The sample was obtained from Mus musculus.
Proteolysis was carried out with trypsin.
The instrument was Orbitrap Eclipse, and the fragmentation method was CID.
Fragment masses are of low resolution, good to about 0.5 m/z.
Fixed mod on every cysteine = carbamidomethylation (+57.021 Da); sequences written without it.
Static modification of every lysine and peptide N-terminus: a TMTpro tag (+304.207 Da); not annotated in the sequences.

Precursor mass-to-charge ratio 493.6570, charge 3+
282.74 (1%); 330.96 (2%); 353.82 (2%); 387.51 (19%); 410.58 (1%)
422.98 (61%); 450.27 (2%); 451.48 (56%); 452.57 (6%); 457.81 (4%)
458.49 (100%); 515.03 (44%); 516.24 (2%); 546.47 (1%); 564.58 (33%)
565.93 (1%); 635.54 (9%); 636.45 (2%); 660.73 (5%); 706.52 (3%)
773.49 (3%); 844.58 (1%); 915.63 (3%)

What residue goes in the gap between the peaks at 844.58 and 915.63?
The residue matching the gap of 71.05 is alanine (A), residue mass 71.04.

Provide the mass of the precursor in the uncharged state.
The expression (m/z − 1.00728) × 3 evaluates to 1477.949 Da.

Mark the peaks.
451.48	y1 +K
564.58	y2 +L
635.54	y3 +A
844.58	b5
422.98	b5 2+
915.63	b6 +A
458.49	b6 2+
515.03	b7 2+ +L
452.57	y1 M+1
636.45	y3 M+1

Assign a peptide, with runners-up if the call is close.
1) IQALNALK | 90%
2) RAALQALK | 5%